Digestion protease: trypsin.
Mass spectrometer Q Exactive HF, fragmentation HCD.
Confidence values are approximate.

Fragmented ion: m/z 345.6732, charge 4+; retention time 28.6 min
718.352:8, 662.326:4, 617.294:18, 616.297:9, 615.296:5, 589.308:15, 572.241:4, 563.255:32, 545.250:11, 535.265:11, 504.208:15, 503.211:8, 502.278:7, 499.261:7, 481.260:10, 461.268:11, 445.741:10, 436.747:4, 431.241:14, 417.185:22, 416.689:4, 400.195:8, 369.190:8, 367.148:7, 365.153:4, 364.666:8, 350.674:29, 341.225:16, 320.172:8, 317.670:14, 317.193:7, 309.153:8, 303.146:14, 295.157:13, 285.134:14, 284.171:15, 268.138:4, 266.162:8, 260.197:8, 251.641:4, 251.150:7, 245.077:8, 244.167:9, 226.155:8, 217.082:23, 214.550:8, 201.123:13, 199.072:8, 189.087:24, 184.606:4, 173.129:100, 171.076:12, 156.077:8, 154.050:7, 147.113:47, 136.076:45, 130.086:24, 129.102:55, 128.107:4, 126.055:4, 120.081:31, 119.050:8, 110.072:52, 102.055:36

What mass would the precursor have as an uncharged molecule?
M = (m/z − 1.00728) × 4 = 1378.664 Da.

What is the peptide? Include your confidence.
#1 YREGGVESAFHK (99%)

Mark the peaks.
102.055	immonium E
110.072	immonium H
120.081	immonium F
129.102	y1-H2O
130.086	y1-NH3
136.076	immonium Y
147.113	y1
189.087	internal-ES-CO
199.072	internal-ES-H2O
217.082	internal-ES
251.641	y4^2+
266.162	y2-H2O
284.171	y2
285.134	internal-FH
295.157	y5^2+
303.146	b2-NH3
320.172	b2
350.674	y6-H2O^2+
400.195	internal-REGG
431.241	y3
502.278	y4
535.265	a5
545.250	b5-H2O
563.255	b5
589.308	y5
617.294	b11^2+
662.326	b6
718.352	y6

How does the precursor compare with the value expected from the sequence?
+0.5 ppm, based on a calculated m/z of 345.6730.

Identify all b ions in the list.
b2, b5, b6 and b11.